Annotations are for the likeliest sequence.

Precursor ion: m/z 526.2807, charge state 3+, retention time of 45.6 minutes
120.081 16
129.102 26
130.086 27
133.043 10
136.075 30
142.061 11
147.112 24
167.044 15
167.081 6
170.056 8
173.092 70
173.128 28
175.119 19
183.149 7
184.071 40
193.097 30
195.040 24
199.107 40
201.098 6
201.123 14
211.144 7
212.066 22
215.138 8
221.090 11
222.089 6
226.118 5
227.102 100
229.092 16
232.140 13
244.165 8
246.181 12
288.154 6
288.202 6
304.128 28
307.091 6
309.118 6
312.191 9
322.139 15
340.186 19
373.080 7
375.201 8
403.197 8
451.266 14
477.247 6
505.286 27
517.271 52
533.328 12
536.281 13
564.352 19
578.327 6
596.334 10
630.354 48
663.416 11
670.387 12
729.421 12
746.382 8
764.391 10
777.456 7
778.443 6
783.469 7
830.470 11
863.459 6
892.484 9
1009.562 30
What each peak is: 129.102 -> y1-H2O+ | 130.086 -> y1-NH3+ | 147.112 -> y1+ | 173.128 -> y3++ | 201.098 -> a2+ | 212.066 -> b2-NH3+ | 215.138 -> y4-NH3++ | 229.092 -> b2+ | 246.181 -> y2+ | 288.154 -> STV internal | 309.118 -> b3-NH3+ | 340.186 -> PEI internal | 477.247 -> PELH internal | 505.286 -> y9++ | 533.328 -> y5+ | 670.387 -> y6+ | 783.469 -> y7+ | 1009.562 -> y9+
Matches:
  NNPEIPELHSTVVK, 0.99
Formula: C69H113N19O23 | Precursor mass error: -3.4 ppm | Explained intensity: 26% | Protein match: ATP-dependent DNA helicase DDX31 (Ddx31, Q6NZQ2)

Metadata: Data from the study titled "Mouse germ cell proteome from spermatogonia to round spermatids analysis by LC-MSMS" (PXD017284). The sample was taken from Mus musculus. Sample details: material: male germ cells; fraction: fraction 2. Protease for the digest: trypsin. Instrument and fragmentation method: Q Exactive HF, HCD.